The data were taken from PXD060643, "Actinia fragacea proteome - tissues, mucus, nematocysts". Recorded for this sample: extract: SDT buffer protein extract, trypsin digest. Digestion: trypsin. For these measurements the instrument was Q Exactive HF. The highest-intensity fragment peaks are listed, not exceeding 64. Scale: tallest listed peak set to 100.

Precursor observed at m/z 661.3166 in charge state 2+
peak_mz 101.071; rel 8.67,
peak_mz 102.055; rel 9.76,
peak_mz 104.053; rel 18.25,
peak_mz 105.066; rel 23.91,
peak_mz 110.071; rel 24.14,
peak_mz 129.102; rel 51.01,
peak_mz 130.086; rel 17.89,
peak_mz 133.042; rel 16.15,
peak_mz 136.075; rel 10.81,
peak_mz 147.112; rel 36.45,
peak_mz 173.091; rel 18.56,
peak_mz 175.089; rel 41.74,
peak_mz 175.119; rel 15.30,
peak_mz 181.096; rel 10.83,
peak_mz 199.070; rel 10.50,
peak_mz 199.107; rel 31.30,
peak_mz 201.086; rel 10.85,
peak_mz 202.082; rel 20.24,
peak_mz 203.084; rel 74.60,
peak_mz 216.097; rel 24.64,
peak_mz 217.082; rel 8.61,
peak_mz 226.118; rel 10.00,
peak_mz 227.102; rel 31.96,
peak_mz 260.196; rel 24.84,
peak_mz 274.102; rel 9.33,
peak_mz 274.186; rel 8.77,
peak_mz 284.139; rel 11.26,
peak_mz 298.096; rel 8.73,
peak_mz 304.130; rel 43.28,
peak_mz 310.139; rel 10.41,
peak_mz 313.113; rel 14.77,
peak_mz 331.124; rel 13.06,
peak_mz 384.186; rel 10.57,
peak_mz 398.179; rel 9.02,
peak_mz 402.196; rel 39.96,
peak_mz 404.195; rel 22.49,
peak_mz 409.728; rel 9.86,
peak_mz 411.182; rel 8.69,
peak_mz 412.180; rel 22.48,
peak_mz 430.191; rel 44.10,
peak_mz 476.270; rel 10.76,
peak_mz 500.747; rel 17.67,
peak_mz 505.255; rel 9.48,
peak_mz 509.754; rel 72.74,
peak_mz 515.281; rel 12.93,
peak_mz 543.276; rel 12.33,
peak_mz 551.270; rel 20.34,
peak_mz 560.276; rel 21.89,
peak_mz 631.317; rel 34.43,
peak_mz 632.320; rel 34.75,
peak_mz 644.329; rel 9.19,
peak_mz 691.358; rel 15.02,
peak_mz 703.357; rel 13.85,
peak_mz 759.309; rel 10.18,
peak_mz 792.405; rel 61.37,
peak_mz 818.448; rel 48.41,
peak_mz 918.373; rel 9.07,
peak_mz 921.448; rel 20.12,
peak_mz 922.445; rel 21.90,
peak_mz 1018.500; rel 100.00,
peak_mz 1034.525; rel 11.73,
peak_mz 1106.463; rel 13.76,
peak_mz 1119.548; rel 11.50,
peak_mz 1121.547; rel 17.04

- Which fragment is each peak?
  147.112  y1 +K
260.196  y2 +I
476.270  y4 +SE
691.358  y6 +SQ
792.405  y7 +T
921.448  y8 +E
1018.500  y9 +P
509.754  y9^2
1119.548  y10 +T
560.276  y10^2
203.084  b2 +MA
304.130  b3 +T
129.102  y1-H2O
130.086  y1-NH3
500.747  y9-H2O^2
551.270  y10-H2O^2
175.089  a2
173.091  int(AT)
181.096  int(TP-H2O)
199.070  int(SE-H2O)
199.107  int(TP)
216.097  int(SQ)
217.082  int(SE)
227.102  int(PE)
101.071  immonium Q
102.055  immonium E
104.053  immonium M
922.445  y8 iso1

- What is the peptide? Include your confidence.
  MATPETSQSEIK - 0.99